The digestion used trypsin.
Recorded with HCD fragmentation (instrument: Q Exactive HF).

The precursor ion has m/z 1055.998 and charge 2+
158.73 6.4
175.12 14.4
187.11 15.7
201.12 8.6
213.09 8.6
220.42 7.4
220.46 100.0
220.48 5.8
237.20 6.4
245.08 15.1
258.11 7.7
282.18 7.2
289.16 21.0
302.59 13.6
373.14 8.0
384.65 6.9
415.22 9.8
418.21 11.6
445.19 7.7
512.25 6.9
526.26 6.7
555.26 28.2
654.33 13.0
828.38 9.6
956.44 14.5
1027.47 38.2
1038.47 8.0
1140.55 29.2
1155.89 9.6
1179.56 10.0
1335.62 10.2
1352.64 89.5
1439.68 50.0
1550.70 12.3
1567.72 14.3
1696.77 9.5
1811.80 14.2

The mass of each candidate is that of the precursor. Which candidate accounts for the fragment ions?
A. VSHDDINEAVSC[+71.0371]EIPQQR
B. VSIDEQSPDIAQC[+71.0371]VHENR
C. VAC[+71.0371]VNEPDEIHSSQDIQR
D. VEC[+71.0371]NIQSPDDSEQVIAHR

Option: B; peptide: VSIDEQSPDIAQC[+71.0371]VHENR.

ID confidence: 0.90
Peak annotations: 175.12 -> y1, 289.16 -> y2, 418.21 -> y3, 555.26 -> y4, 654.33 -> y5, 828.38 -> y6, 956.44 -> y7, 1027.47 -> y8, 1140.55 -> y9, 1352.64 -> y11, 1439.68 -> y12, 1567.72 -> y13, 1696.77 -> y14, 1811.80 -> y15, 187.11 -> b2, 415.22 -> b4, 1335.62 -> y11-NH3, 1550.70 -> y13-NH3, 282.18 -> b3-H2O, 526.26 -> b5-H2O, 201.12 -> int(SI), 213.09 -> int(PD), 245.08 -> int(DE), 258.11 -> int(EQ), 373.14 -> int(DEQ), 445.19 -> int(SIDE)